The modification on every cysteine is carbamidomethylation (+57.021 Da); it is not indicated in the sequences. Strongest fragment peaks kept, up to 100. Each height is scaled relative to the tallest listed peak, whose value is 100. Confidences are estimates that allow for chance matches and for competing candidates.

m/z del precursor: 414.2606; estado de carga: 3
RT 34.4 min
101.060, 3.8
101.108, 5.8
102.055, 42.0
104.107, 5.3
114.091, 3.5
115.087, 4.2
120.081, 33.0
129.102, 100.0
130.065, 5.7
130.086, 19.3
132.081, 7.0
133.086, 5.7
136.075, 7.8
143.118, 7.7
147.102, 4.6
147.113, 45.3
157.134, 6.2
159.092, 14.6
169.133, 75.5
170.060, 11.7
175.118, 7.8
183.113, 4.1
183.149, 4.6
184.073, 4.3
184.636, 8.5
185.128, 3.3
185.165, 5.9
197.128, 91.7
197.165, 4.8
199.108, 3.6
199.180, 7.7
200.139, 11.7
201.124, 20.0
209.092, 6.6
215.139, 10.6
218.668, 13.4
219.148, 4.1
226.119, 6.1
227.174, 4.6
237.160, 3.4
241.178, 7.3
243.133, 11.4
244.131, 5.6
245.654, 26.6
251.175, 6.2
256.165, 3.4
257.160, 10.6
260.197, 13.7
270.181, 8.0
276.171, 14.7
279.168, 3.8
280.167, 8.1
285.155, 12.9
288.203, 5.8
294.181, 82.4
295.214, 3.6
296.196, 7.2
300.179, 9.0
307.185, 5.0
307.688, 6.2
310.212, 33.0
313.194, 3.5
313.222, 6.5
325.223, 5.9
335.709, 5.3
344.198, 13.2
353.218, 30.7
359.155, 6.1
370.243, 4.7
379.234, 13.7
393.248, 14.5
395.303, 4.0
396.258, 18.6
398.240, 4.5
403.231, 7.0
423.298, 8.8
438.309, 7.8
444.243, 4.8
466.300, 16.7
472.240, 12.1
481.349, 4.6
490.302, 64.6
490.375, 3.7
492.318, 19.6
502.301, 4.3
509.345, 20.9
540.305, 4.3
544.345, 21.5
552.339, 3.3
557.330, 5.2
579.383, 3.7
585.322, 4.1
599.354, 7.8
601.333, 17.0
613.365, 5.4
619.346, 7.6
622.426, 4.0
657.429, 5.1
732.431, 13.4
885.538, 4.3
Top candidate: AKPVILEPVFK, probability 0.99
Residues the ladder does not order: A1-K2, P3-V4
Assigned peaks: [(101.108, "Imm-K"), (102.055, "Imm-E"), (120.081, "Imm-F"), (129.102, "y1-18"), (130.086, "y1-17"), (147.113, "y1"), (183.113, "b2-17"), (197.128, "y3^2"), (200.139, "b2"), (245.654, "y4^2"), (276.171, "y2-18"), (280.167, "b3-17"), (294.181, "y2"), (310.212, "internal PVI"), (325.223, "internal KPV"), (344.198, "internal PVF"), (379.234, "b4-17"), (393.248, "y3"), (396.258, "b4"), (423.298, "internal PVIL"), (438.309, "internal KPVI"), (481.349, "a5"), (490.302, "y4"), (492.318, "b5-17"), (509.345, "b5"), (552.339, "internal PVILE"), (601.333, "y5-18"), (619.346, "y5"), (622.426, "b6"), (732.431, "y6")]

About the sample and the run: The protease used was trypsin. Setup: Q Exactive HF, HCD.